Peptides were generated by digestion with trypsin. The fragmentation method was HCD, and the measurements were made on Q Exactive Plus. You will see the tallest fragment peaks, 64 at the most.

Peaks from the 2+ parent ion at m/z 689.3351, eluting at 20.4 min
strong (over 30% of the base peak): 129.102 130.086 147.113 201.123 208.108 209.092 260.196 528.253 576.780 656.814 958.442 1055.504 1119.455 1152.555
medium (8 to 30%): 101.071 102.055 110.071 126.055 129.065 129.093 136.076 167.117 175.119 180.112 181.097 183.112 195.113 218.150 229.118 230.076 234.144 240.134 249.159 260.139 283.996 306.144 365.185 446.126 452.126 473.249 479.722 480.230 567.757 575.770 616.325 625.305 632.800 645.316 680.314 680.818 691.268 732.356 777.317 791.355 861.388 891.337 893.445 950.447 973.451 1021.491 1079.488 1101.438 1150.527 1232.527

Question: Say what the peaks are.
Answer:
129.10 y(1)-H2O
208.11 b(2)-H2O
528.25 y(10) 2+
147.11 y(1)
1152.56 y(11)
209.09 b(2)-NH3
576.78 y(11) 2+
958.44 y(9)
1055.50 y(10)
130.09 y(1)-NH3
680.82 p-NH3 2+
732.36 y(7)
306.14 b(3)-NH3
479.72 y(9) 2+
645.32 y(6)
101.07 a(1)
195.11 internal PP
102.06 immonium E
167.12 internal PP-CO
234.14 y(2)
861.39 y(8)
625.31 y(12) 2+

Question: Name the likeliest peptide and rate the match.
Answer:
1. QPPPPESGPEQSK [0.99]

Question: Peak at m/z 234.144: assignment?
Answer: Peak at m/z 234.144, assigned y(2): the last 2 residues (SK), charge 1+.

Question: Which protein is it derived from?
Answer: Histone-lysine N-methyltransferase 2A (KMT2A, Q03164), residues 1331 to 1343.

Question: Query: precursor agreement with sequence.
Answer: The expected m/z is 689.3359, making the error -1.1 ppm.

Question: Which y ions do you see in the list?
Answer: y1, y2, y6, y7, y8, y9, y10, y11 and y12.